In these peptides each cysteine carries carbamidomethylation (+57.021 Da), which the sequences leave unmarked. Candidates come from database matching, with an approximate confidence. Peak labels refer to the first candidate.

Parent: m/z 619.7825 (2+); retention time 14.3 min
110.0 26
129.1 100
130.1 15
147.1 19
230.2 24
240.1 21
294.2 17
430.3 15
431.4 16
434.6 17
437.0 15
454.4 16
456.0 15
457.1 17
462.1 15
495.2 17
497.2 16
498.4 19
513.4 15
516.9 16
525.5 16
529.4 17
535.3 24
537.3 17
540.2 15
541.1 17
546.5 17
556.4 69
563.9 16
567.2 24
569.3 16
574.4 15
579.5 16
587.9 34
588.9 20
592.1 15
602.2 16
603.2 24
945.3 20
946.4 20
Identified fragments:
m/z 147.1: y1
m/z 294.2: y2
m/z 602.2: b5
m/z 945.3: b8
m/z 129.1: y1-H2O
m/z 240.1: b2-H2O
m/z 497.2: b4-H2O
m/z 498.4: b4-NH3
m/z 230.2: a2
Proposed peptides:
1) KEQESEVDM[+15.9949]K	high, 90%
Modified residues: oxidation on M9
Molecular formula: C49H83N13O22S
Theoretical neutral mass: 1237.5496 Da
Mass error: +0.7 ppm
Bond coverage: 3 of 9
Protein's organism: Mus musculus
Observed mass: 1237.550 Da
Order not shown by the fragments: K1-S5, E6-D8

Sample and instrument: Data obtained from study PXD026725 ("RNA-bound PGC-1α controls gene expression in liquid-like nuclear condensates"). organism=Mus musculus. Proteins were proteolysed with trypsin. Fragment tolerance: 0.5 m/z.